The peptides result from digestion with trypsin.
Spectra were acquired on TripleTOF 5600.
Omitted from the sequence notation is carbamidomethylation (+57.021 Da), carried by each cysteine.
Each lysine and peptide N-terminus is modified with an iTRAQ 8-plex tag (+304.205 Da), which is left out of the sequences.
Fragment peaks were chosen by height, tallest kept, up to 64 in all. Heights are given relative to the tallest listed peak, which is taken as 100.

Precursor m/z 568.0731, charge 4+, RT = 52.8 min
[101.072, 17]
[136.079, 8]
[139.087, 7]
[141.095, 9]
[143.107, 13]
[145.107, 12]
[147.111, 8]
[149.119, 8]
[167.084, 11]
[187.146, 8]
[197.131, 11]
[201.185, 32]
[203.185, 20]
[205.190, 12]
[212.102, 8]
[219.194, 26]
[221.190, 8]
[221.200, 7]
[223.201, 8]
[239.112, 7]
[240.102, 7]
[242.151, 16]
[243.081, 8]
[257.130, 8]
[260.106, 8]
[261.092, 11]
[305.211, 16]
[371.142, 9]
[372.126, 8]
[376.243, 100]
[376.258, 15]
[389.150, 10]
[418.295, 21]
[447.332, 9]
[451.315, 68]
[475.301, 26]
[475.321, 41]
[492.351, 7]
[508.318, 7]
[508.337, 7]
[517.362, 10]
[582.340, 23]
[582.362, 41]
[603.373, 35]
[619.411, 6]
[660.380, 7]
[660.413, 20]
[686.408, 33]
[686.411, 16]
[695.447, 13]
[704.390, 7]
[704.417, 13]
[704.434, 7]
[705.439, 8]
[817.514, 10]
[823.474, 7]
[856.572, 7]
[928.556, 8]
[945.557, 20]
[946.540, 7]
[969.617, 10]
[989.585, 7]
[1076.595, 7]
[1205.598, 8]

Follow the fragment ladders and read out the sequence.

At charge 4+, a precursor m/z of 568.0731 gives a neutral mass of 2268.263 Da.

y ions, from the C-terminus, starting at water plus a proton (19.018):
y1 451.315: +432.297 = K(+304.21)
y2 582.362: +131.047 = M
y3 695.447: +113.085 = L/I
Step from the last y ion to MH+: 1573.82 = an unassigned stretch

Here is the b series, read from the N-terminus and starting from a proton (1.007):
b1 376.243: +375.236 = A with the terminal +304.21
b2 475.321: +99.078 = V
b3 603.373: +128.052 = Q
b4 704.417: +101.044 = T
b5 817.514: +113.097 = L/I
b6 945.557: +128.043 = Q
b7 1076.595: +131.038 = M

b 1076.595 plus y 695.447 differs from the neutral mass plus two protons by 498.24 = an unassigned stretch

Together the steps give AVQTLQM<498.24>LMK, with each open stretch written as its mass. L = Leu or Ile.

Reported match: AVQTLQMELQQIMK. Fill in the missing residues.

498.24: ELQQ, 498.244 by calculation
Total: 2268.280 Da calculated, 2268.263 Da from the precursor.

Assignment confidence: 99%
Peak labels:
376.243,b1
451.315,y1
475.321,b2
582.362,y2
603.373,b3
945.557,b6
101.072,immonium Q
305.211,intact tag
686.411,b4-H2O
704.417,b4
695.447,y3
389.150,internal-QME
817.514,b5
447.332,a2
928.556,b6-NH3
1076.595,b7